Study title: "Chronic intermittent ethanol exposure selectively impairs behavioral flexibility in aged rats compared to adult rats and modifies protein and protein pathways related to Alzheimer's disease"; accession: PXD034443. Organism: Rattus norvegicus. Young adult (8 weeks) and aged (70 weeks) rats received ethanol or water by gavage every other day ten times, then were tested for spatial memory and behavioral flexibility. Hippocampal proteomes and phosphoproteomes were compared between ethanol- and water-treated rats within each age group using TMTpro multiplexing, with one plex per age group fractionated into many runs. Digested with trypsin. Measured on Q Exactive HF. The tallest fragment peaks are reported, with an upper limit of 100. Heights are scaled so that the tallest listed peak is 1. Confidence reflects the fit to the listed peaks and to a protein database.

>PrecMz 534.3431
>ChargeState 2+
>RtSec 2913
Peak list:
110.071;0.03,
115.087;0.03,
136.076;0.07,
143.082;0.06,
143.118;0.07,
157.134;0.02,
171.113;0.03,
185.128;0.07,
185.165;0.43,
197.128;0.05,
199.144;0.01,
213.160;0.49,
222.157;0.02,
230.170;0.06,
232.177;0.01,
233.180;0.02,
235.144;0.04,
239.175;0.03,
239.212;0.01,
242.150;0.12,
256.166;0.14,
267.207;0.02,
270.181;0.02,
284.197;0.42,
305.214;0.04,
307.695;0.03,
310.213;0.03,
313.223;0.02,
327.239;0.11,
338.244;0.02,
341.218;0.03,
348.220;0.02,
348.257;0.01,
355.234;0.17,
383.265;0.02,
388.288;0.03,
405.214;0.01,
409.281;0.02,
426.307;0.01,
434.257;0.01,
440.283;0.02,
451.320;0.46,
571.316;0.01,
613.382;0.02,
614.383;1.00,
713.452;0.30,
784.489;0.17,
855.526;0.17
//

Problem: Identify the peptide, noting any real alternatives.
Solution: VLAAVYK(tmtpro) (secure)

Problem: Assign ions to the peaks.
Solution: 115.09 -> internal AA-CO, 136.08 -> imm Y, 143.08 -> internal AA, 143.12 -> internal AV-CO, 157.13 -> internal LA-CO, 171.11 -> internal AV, 185.13 -> internal LA, 185.17 -> a2, 213.16 -> b2, 242.15 -> internal AAV, 256.17 -> internal LAA, 284.20 -> b3, 305.21 -> intact tag, 327.24 -> a4, 355.23 -> b4, 405.21 -> internal AAVY, 451.32 -> y1, 614.38 -> y2, 713.45 -> y3, 784.49 -> y4, 855.53 -> y5

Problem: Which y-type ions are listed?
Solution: y1, y2, y3, y4 and y5.

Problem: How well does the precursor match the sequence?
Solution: The calculated m/z comes out at 534.3428, for an error of +0.5 ppm.

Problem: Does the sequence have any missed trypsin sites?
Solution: Count: 0.

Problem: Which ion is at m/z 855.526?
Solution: m/z 855.526 = y5; the last 5 residues (AAVYK), charge 1+.